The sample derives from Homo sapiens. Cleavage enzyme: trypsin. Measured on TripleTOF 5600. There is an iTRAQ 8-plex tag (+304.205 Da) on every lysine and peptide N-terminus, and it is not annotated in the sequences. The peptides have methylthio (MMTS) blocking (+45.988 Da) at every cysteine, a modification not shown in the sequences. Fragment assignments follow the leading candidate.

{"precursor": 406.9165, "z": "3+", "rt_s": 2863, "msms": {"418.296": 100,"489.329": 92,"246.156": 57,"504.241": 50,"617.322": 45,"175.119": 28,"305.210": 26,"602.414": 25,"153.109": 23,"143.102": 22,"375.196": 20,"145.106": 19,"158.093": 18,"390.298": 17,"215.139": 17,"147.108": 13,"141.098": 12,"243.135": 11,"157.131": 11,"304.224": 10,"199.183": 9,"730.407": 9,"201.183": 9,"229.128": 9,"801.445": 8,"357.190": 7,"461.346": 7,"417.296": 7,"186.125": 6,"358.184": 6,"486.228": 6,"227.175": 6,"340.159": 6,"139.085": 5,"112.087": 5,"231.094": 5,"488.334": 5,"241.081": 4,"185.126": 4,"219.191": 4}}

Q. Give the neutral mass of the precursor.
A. The neutral mass is 1217.728 Da, from (m/z − 1.00728) × 3.

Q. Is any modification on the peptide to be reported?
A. No modification to report.

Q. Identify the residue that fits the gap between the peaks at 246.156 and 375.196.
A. The gap amounts to 129.040; the matching residue is glutamate (E) at residue mass 129.043.

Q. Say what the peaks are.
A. 175.119 [y1], 246.156 [y2], 375.196 [y3], 504.241 [y4], 617.322 [y5], 730.407 [y6], 801.445 [y7], 418.296 [b1], 489.329 [b2], 602.414 [b3], 158.093 [y1-NH3], 229.128 [y2-NH3], 357.190 [y3-H2O], 486.228 [y4-H2O], 390.298 [a1], 185.126 [int. AL], 215.139 [int. LE-CO], 227.175 [int. LL], 243.135 [int. LE], 112.087 [imm. R-NH3], 305.210 [tag ion]

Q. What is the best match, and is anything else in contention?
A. IALLEEAR
Certainty: 98%
Other contenders: none